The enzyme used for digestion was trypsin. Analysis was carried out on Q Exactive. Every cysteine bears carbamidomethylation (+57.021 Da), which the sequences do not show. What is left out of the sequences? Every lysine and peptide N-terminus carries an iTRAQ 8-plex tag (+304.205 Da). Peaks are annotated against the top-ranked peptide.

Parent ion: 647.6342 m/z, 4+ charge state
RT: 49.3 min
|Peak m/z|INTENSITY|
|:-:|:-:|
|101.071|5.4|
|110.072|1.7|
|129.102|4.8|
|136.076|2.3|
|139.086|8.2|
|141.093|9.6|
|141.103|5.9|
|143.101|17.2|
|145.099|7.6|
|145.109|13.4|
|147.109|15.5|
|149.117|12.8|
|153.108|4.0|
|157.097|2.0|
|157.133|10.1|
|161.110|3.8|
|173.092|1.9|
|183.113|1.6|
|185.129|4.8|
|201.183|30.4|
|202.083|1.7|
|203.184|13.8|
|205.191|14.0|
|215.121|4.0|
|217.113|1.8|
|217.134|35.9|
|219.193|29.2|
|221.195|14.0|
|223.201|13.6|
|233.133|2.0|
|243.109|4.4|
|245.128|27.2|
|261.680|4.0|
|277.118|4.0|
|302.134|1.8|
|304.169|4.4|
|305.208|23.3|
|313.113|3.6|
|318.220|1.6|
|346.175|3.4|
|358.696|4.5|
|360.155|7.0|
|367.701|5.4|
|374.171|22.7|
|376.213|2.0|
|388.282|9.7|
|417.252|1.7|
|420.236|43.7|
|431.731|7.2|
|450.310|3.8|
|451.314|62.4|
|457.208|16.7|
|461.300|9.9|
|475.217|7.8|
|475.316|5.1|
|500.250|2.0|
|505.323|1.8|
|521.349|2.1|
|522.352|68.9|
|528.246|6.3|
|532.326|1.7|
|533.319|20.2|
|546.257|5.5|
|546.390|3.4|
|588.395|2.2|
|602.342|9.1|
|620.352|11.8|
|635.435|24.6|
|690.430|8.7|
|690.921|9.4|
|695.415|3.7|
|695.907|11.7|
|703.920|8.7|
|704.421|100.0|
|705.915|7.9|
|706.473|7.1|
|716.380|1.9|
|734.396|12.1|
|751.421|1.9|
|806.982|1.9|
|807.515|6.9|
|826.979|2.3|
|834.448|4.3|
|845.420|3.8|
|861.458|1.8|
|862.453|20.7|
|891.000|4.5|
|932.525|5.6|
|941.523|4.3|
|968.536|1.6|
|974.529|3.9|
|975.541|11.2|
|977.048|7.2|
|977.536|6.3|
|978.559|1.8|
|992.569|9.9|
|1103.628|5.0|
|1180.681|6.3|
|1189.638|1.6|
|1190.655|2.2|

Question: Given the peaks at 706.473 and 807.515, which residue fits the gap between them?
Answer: With a residue mass of 101.048, threonine (T) matches the gap of 101.042.

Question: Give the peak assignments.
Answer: 451.31 is y1, 522.35 is y2, 261.68 is y2^2, 635.44 is y3, 318.22 is y3^2, 706.47 is y4, 807.52 is y5, 1180.68 is y8, 420.24 is b1, 533.32 is b2, 620.35 is b3, 734.40 is b4, 862.45 is b5, 975.54 is b6, 704.42 is b7^2, 891.00 is b10^2, 941.52 is b11^2, 977.05 is b12^2, 602.34 is b3-H2O, 716.38 is b4-H2O, 845.42 is b5-NH3, 695.42 is b7-H2O^2, 695.91 is b7-NH3^2, 932.53 is b11-H2O^2, 968.54 is b12-NH3^2, 505.32 is a2, 157.13 is int. AL-CO, 173.09 is int. TA, 185.13 is int. AL, 202.08 is int. SN, 217.13 is int. PF-CO, 243.11 is int. NQ, 245.13 is int. PF, 277.12 is int. FE, 302.13 is int. ETA, 374.17 is int. PFE, 475.22 is int. PFET, 546.26 is int. PFETA, 546.39 is int. LK, 101.07 is Imm-Q, 305.21 is cleaved tag

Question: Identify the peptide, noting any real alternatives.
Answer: DLSNQLKPFETALAK, probability 99%

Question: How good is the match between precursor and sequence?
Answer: The m/z calculates to 647.6360, so the error is -2.8 ppm.